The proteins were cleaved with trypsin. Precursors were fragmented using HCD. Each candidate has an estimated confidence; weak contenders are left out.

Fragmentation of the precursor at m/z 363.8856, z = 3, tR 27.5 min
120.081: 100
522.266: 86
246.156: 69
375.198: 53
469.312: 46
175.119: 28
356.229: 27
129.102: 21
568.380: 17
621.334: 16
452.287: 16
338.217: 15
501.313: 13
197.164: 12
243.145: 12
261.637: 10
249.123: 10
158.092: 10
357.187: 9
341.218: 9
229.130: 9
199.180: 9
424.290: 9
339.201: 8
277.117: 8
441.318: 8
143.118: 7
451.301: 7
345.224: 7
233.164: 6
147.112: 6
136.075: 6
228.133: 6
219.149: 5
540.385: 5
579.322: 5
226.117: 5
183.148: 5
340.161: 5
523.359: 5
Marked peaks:
y1	175.119
y2	246.156
y3	375.198
y4	522.266
y4^2	261.637
y5	621.334
b2	243.145
b3	356.229
b4	469.312
b5	568.380
y1-NH3	158.092
y2-NH3	229.130
y3-H2O	357.187
b2-NH3	226.117
b3-H2O	338.217
b3-NH3	339.201
b4-H2O	451.301
b4-NH3	452.287
a4	441.318
a5	540.385
internal NL	228.133
internal FE-CO	249.123
internal FE	277.117
internal NLL	341.218
immonium F	120.081
First choice: KNLLVFEAR
ID confidence: 99%
Alternatives: none close
Mods: none
Calculated mass: 1088.6342 Da
Precursor mass error: +0.7 ppm
Explained intensity: 83%
Observed mass: 1088.635 Da